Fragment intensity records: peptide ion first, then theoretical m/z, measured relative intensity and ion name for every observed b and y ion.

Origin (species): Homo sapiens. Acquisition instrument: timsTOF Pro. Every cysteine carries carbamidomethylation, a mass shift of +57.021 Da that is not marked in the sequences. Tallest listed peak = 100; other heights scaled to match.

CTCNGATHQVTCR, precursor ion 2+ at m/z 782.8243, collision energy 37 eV
262.086 (29) "b2+",
335.150 (42) "y2+",
422.116 (77) "b3+",
436.197 (42) "y3+",
535.266 (59) "y4+",
536.159 (80) "b4+",
593.181 (51) "b5+",
663.324 (23) "y5+",
664.218 (29) "b6+",
800.383 (61) "y6+",
901.431 (100) "y7+",
902.324 (71) "b8+",
972.468 (61) "y8+",
1029.490 (58) "y9+",
1030.383 (66) "b9+",
1143.532 (17) "y10+",
1303.563 (54) "y11+"

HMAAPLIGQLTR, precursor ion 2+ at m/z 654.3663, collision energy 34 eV
269.107 (39) "b2+",
340.144 (54) "b3+",
389.251 (61) "y3+",
411.181 (51) "b4+",
508.234 (33) "b5+",
574.331 (64) "y5+",
621.318 (52) "b6+",
687.415 (44) "y6+",
734.402 (29) "b7+",
800.499 (41) "y7+",
897.552 (67) "y8+",
968.589 (100) "y9+",
1039.626 (46) "y10+",
1170.666 (33) "y11+"

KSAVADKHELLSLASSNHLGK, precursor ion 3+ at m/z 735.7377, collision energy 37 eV
287.171 (71) "b3+",
386.240 (64) "b4+",
457.277 (59) "b5+",
463.756 (96) "y9++",
483.754 (66) "b9++",
540.296 (69) "b10++",
572.304 (78) "b6+",
596.838 (90) "b11++",
640.354 (72) "b12++",
655.352 (37) "y6+",
696.896 (53) "b13++",
700.399 (63) "b7+",
742.384 (100) "y7+",
753.407 (86) "y14++",
775.930 (32) "b15++",
813.421 (64) "y8+",
837.458 (52) "b8+",
910.487 (49) "y17++",
926.505 (60) "y9+",
960.021 (6) "y18++",
995.539 (68) "y19++",
1013.537 (81) "y10+",
1039.055 (64) "y20++",
1126.621 (59) "y11+",
1239.706 (27) "y12+",
1368.748 (62) "y13+"

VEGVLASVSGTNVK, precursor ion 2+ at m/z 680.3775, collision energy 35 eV
229.118 (100) "b2+",
286.140 (92) "b3+",
385.208 (58) "b4+",
461.272 (100) "y4+",
605.325 (51) "y6+",
704.394 (58) "y7+",
791.426 (78) "y8+",
862.463 (85) "y9+",
975.547 (48) "y10+",
1000.531 (9) "b11+",
1131.637 (43) "y12+"

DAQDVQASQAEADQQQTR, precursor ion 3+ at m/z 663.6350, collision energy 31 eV
315.130 (41) "b3+",
404.225 (41) "y3+",
430.157 (43) "b4+",
488.228 (37) "y8++",
523.747 (36) "y9++",
529.225 (32) "b5+",
532.284 (31) "y4+",
587.776 (38) "y10++",
657.284 (27) "b6+",
660.342 (30) "y5+",
728.321 (35) "b7+",
775.369 (38) "y6+",
815.353 (27) "b8+",
846.406 (100) "y7+",
943.412 (11) "b9+",
975.449 (31) "y8+",
1014.449 (24) "b10+",
1046.486 (37) "y9+",
1174.545 (24) "y10+",
1261.577 (17) "y11+"

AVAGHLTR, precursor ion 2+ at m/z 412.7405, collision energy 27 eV
276.167 (47) "y2+",
389.251 (69) "y3+",
526.310 (62) "y4+",
583.331 (100) "y5+",
650.362 (57) "b7+",
654.368 (48) "y6+"

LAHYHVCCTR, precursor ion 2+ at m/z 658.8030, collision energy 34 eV
276.167 (49) "y2+",
322.187 (74) "b3+",
485.251 (49) "b4+",
596.228 (52) "y4+",
622.310 (42) "b5+",
695.296 (55) "y5+",
721.378 (42) "b6+",
832.355 (100) "y6+",
995.419 (41) "y7+",
1132.478 (34) "y8+"

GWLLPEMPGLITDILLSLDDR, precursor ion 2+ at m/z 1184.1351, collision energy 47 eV
357.192 (25) "b3+",
470.276 (70) "b4+",
518.257 (58) "y4+",
567.329 (100) "b5+",
605.289 (38) "y5+",
718.373 (44) "y6+",
827.412 (65) "b7+",
831.457 (39) "y7+",
924.465 (42) "b8+",
944.541 (30) "y8+",
1160.616 (32) "y10+",
1207.654 (41) "b11+",
1540.858 (13) "y14+"

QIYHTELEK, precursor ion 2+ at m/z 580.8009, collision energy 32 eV
619.330 (100) "y5+",
643.320 (91) "b5+",
756.389 (90) "y6+",
772.362 (87) "b6+",
919.452 (91) "y7+"

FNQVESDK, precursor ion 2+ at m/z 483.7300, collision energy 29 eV
262.140 (81) "y2+",
349.172 (44) "y3+",
478.214 (100) "y4+",
577.283 (72) "y5+",
705.320 (80) "b6+",
705.341 (54) "y6+",
819.384 (64) "y7+"

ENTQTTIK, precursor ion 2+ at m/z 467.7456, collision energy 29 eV
260.197 (95) "y2+",
361.245 (73) "y3+",
462.292 (91) "y4+",
590.351 (100) "y5+",
691.398 (55) "y6+",
805.441 (20) "y7+"